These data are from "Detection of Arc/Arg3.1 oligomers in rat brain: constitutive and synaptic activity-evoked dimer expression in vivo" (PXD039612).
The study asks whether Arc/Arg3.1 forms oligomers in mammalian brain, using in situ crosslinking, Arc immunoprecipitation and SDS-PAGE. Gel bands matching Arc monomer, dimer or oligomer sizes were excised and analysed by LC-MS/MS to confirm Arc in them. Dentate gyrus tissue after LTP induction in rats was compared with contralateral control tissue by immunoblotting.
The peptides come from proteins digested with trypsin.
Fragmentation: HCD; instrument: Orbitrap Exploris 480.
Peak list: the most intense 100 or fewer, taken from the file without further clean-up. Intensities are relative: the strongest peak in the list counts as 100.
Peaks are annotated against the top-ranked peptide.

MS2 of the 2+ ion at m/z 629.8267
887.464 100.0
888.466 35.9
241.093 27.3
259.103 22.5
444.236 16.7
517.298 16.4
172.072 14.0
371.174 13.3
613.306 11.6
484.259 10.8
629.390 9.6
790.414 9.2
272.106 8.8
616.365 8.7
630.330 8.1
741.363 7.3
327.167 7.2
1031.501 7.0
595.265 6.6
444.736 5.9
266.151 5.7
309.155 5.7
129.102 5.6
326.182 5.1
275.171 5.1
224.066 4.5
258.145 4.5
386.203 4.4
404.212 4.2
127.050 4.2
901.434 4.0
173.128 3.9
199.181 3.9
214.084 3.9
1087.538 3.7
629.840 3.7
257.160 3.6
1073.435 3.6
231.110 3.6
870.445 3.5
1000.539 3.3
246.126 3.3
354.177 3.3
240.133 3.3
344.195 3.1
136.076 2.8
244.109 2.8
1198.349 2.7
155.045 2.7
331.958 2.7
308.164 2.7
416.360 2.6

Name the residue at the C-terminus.
Lysine, i.e. K.

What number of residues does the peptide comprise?
Number of residues: 11.

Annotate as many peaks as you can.
129.10: y1-H2O
155.05: b2-NH3
172.07: b2
231.11: a3
241.09: b3-H2O
244.11: internal PC(+71.04)-CO
257.16: y2-H2O
258.15: y2-NH3
259.10: b3
272.11: internal PC(+71.04)
275.17: y2
354.18: b4-H2O
371.17: internal PC(+71.04)V
386.20: y3-H2O
404.21: y3
444.24: y7^2+
444.74: y7^2+ M+1
484.26: internal LPC(+71.04)V
517.30: y4
616.37: y5
741.36: internal PC(+71.04)VLEQ
790.41: y6
870.45: y7-NH3
887.46: y7
888.47: y7 M+1
1000.54: y8

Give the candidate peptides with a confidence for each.
GNSLPC(+71.04)VLEQK
Confidence: 90%
Alternative assignments: none

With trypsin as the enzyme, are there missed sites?
None were missed.

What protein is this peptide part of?
Dematin actin binding protein (Dmtn, A0A8I6AT61), residues 331 to 341.